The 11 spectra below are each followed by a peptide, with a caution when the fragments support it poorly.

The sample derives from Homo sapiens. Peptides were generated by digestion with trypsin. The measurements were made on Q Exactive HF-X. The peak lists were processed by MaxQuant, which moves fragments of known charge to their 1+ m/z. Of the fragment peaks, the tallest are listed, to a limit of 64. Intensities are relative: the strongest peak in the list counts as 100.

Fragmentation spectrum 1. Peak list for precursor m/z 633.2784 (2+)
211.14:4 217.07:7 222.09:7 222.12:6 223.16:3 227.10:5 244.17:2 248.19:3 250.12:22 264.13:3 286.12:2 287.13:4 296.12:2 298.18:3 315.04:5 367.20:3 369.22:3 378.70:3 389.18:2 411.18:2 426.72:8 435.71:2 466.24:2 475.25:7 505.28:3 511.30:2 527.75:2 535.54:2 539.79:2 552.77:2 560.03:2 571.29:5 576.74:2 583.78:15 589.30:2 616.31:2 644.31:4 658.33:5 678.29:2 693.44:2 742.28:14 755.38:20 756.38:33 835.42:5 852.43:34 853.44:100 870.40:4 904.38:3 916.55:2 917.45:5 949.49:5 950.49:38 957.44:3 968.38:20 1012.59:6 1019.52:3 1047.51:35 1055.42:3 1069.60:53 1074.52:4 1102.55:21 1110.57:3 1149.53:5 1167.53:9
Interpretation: LPSPEPSM(+15.99)S(+79.97)PK
Probability: 65%
Not ruled out: LPSPEPS(+79.97)M(+15.99)SPK 25%
The peaks do not settle the modification site.
From protein: Centriolar coiled-coil protein of 110 kDa (CCP110, O43303) | Residues: 364-374
Annotation under the best match:
- 211.14: b(2)
- 244.17: y(2)
- 298.18: b(3)
- 435.71: y(8)-H3PO4²⁺
- 527.75: y(10)-H3PO4²⁺
- 576.74: y(10)²⁺
- 644.31: y(6)-H3PO4
- 678.29: y(6)-CH4SO
- 742.28: y(6)
- 870.40: y(8)-H3PO4
- 904.38: y(8)-CH4SO
- 957.44: y(9)-H3PO4
- 968.38: y(8)
- 1055.42: y(9)

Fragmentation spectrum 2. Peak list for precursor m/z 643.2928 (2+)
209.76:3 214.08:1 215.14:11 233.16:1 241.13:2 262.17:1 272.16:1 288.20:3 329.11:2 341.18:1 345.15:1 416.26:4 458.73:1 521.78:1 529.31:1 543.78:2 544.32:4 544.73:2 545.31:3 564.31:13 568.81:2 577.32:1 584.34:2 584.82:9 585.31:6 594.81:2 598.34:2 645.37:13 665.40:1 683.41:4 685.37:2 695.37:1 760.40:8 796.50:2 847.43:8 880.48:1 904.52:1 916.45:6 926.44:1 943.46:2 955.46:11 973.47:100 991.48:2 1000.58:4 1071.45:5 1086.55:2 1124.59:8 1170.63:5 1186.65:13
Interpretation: TLGS(+79.97)SDTQQLR
Probability: 98%
Not ruled out: none
Theoretical neutral mass: 1284.5711 Da | Mass error: -0.0 ppm | Explained intensity: 59% | From protein: BUD13 homolog (BUD13, Q9BRD0) | Residues: 255-265
Annotation:
- 215.14: b(2)
- 272.16: b(3)
- 288.20: y(2)
- 341.18: b(4)-H3PO4
- 416.26: y(3)
- 458.73: y(8)-H3PO4²⁺
- 543.78: y(10)-H3PO4²⁺
- 544.32: y(4)
- 645.37: y(5)
- 760.40: y(6)
- 847.43: y(7)
- 916.45: y(8)-H3PO4
- 973.47: y(9)-H3PO4
- 1071.45: y(9)
- 1086.55: y(10)-H3PO4

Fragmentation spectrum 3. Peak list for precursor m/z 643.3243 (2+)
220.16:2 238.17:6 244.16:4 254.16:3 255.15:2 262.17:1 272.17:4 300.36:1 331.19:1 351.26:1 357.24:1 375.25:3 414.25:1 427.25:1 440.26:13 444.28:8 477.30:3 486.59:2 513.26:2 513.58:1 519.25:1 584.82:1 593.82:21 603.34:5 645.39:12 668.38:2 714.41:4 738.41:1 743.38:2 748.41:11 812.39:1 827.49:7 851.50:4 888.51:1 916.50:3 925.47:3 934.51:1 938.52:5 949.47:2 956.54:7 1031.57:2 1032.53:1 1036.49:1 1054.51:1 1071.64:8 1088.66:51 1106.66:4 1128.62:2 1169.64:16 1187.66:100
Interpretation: RPGAPS(+79.97)LSPAPR
Probability: 65%
Not ruled out: RPGAPSLS(+79.97)PAPR 25%
The peaks do not settle the modification site.
From protein: DDB1- and CUL4-associated factor 10 (DCAF10, Q5QP82) | Residues: 56-67
Annotation under the best match:
- 254.16: b(2)
- 255.15: y(2)-NH3
- 272.17: y(2)
- 331.19: b(7)-H3PO4²⁺
- 440.26: y(4)
- 748.41: b(8)-H3PO4
- 916.50: b(10)-H3PO4
- 934.51: y(10)-H3PO4
- 1031.57: y(11)-H3PO4

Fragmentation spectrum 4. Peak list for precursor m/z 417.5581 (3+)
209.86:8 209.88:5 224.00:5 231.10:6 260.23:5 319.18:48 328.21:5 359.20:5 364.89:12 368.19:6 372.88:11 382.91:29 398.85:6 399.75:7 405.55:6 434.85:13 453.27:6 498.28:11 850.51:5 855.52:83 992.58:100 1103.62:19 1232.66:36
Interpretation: EEHGGLIRSPR
Probability: 90%
Not ruled out: none
Theoretical neutral mass: 1249.6527 Da | Mass error: -0.2 ppm | Explained intensity: 53% | From protein: Splicing factor U2AF 65 kDa subunit (U2AF2, P26368) | Residues: 71-81
Annotation:
- 231.10: a(2)
- 359.20: y(3)
- 399.75: y(7)²⁺
- 498.28: y(4)-NH3
- 855.52: y(8)
- 992.58: y(9)
- 1103.62: y(10)-H2O

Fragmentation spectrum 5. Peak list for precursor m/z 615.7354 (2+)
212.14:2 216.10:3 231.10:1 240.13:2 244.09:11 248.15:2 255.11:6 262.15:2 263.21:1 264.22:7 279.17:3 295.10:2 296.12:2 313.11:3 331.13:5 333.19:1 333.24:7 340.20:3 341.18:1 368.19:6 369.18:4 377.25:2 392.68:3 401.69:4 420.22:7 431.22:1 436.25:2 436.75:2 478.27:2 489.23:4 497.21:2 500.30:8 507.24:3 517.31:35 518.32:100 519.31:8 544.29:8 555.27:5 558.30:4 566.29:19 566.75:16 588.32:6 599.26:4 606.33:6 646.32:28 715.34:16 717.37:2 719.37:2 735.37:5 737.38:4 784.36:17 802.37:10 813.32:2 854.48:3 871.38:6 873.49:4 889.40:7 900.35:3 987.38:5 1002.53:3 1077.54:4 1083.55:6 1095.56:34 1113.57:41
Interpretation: DGASSS(+79.97)PESASR
Probability: 98%
Not ruled out: none
Theoretical neutral mass: 1229.4561 Da | Mass error: +0.1 ppm | Explained intensity: 23% | From protein: Transcription cofactor vestigial-like protein 4 (VGLL4, Q14135) | Residues: 257-268
Annotation:
- 216.10: a(3)
- 244.09: b(3)
- 262.15: y(2)
- 313.11: b(4)-H2O
- 331.13: b(4)
- 401.69: y(8)-H3PO4²⁺
- 420.22: y(4)
- 566.75: parent-H3PO4²⁺
- 646.32: y(6)
- 715.34: y(7)-H3PO4
- 802.37: y(8)-H3PO4
- 813.32: y(7)
- 889.40: y(9)-H3PO4
- 900.35: y(8)
- 987.38: y(9)

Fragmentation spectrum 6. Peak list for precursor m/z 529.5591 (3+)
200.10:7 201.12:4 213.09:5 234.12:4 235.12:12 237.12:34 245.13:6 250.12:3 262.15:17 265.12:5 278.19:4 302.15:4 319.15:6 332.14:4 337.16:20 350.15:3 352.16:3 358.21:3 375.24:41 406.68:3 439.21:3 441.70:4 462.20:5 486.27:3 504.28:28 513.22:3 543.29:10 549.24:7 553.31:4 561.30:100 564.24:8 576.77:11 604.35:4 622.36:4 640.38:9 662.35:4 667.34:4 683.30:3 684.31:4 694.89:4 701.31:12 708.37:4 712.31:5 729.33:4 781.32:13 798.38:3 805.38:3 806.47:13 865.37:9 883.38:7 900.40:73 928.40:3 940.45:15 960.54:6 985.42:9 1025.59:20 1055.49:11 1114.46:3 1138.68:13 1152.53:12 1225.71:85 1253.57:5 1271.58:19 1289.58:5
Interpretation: AQHPDYS(+79.97)FGELSR
Probability: 99%
Not ruled out: none
Theoretical neutral mass: 1585.6562 Da | Mass error: -0.5 ppm | Explained intensity: 48% | From protein: Protein polybromo-1 (PBRM1, Q86U86) | Residues: 1399-1411
Annotation:
- 200.10: b(2)
- 201.12: internal LS
- 213.09: internal PD
- 235.12: internal HP
- 245.13: y(2)-NH3
- 262.15: y(2)
- 319.15: b(3)-H2O
- 337.16: b(3)
- 350.15: internal HPD
- 375.24: y(3)
- 486.27: y(4)-H2O
- 504.28: y(4)
- 543.29: y(5)-H2O
- 549.24: b(5)
- 561.30: y(5)
- 576.77: y(10)-H3PO4²⁺
- 684.31: a(6)
- 708.37: y(6)
- 712.31: b(6)
- 781.32: b(7)-H3PO4
- 928.40: b(8)-H3PO4
- 940.45: y(8)-H3PO4
- 985.42: b(9)-H3PO4
- 1055.49: y(9)-H3PO4
- 1114.46: b(10)-H3PO4
- 1152.53: y(10)-H3PO4
- 1289.58: y(11)-H3PO4

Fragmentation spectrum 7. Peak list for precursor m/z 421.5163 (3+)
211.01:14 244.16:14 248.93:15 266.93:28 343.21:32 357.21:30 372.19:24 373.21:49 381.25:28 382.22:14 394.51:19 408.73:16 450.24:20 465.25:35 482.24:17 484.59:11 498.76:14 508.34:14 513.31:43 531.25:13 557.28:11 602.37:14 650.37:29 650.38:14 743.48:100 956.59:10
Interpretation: SNM(+15.99)S(+79.97)PHGLPAR
Probability: 99%
Not ruled out: none
Theoretical neutral mass: 1261.5275 Da | Mass error: -0.3 ppm | Explained intensity: 19% | From protein: Metastasis-associated protein MTA1 (MTA1, Q13330) | Residues: 446-456
Annotation:
- 343.21: y(3)
- 408.73: y(8)-H3PO4²⁺
- 482.24: y(9)-H3PO4²⁺
- 513.31: y(5)
- 650.38: y(6)

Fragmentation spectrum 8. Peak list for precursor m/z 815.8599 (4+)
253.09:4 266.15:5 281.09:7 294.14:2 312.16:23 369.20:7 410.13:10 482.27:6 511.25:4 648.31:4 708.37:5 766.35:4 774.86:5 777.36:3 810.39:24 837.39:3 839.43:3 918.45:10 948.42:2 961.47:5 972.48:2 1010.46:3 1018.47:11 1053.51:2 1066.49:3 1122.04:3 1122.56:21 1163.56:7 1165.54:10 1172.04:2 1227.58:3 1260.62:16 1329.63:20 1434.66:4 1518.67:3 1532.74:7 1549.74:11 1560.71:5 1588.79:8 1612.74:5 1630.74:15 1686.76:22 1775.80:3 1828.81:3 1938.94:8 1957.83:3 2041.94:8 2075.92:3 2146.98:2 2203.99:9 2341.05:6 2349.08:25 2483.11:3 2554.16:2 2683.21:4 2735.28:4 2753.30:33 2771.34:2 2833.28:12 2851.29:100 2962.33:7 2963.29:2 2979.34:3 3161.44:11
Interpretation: S(+79.97)LEPAENVHGAGGGAFPASQT(+79.97)PSKPASADGHR
Probability: 65%
Not ruled out: S(+79.97)LEPAENVHGAGGGAFPAS(+79.97)QTPSKPASADGHR 20%
The peaks do not settle the modification site.
From protein: Proto-oncogene tyrosine-protein kinase Src (SRC, P12931) | Residues: 17-48
Annotation under the best match:
- 253.09: a(2)
- 281.09: b(2)
- 312.16: b(3)-H3PO4
- 369.20: y(3)
- 410.13: b(3)
- 511.25: internal PAENV
- 648.31: internal PAENVH
- 810.39: y(8)
- 1053.51: y(23)-H3PO4²⁺
- 1122.04: y(24)-H3PO4²⁺
- 1122.56: y(11)
- 1518.67: y(14)
- 1588.79: y(16)-H3PO4
- 1686.76: y(16)
- 1957.83: b(20)
- 2075.92: y(21)
- 2146.98: y(22)
- 2203.99: y(23)
- 2341.05: y(24)
- 2554.16: y(26)
- 2683.21: y(27)
- 2753.30: y(29)-H3PO4
- 2833.28: y(29)-H2O
- 2851.29: y(29)
- 2962.33: y(30)-H2O
- 2963.29: y(30)-NH3

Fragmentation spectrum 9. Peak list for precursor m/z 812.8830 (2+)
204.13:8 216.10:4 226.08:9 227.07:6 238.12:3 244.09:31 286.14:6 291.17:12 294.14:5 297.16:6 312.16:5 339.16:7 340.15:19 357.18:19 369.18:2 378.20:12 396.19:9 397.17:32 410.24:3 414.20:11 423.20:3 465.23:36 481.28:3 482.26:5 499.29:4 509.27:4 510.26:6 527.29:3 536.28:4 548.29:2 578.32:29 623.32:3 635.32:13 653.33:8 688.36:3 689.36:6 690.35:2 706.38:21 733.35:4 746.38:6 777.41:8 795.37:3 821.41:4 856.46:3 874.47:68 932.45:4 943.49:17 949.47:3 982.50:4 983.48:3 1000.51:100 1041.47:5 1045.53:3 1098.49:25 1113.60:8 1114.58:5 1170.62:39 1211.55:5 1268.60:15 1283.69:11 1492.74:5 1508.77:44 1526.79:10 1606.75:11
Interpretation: no peptide assigned

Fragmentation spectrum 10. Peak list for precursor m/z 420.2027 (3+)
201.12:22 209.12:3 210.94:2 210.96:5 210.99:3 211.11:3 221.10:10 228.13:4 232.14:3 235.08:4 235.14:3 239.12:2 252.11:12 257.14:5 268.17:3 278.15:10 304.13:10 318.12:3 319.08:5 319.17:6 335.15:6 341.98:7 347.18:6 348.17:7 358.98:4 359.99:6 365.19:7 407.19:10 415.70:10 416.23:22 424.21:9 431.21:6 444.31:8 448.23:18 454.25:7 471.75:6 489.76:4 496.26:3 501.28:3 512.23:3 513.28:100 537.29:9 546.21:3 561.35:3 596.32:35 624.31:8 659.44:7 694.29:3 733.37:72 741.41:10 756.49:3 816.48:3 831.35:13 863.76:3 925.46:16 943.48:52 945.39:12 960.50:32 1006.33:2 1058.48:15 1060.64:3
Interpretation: SLLNHT(+79.97)PPSGR
Probability: 90%
Not ruled out: none
Theoretical neutral mass: 1257.5867 Da | Mass error: -0.3 ppm | Explained intensity: 55%
Annotation:
- 201.12: b(2)
- 228.13: internal LN
- 232.14: y(2)
- 252.11: internal NH
- 257.14: y(5)²⁺
- 319.08: internal HT(+79.97)
- 319.17: y(3)
- 365.19: internal LNH
- 424.21: y(8)-H3PO4²⁺
- 496.26: y(5)-NH3
- 513.28: y(5)
- 537.29: y(10)-H3PO4²⁺
- 546.21: internal LNHT(+79.97)
- 596.32: y(6)-H3PO4
- 694.29: y(6)
- 733.37: y(7)-H3PO4
- 831.35: y(7)
- 945.39: y(8)
- 960.50: y(9)-H3PO4
- 1058.48: y(9)

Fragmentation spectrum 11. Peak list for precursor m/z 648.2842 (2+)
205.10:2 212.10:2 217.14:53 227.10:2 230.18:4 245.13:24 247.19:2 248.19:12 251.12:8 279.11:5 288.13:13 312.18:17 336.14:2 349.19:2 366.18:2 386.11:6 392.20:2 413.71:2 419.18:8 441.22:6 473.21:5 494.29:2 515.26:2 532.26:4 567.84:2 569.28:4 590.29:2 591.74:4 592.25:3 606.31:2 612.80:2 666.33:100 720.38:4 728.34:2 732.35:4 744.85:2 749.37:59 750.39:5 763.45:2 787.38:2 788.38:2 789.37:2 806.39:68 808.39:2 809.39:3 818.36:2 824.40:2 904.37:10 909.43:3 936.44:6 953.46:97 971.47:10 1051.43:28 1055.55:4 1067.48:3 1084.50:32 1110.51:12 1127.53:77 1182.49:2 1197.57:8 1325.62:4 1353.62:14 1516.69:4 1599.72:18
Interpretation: none found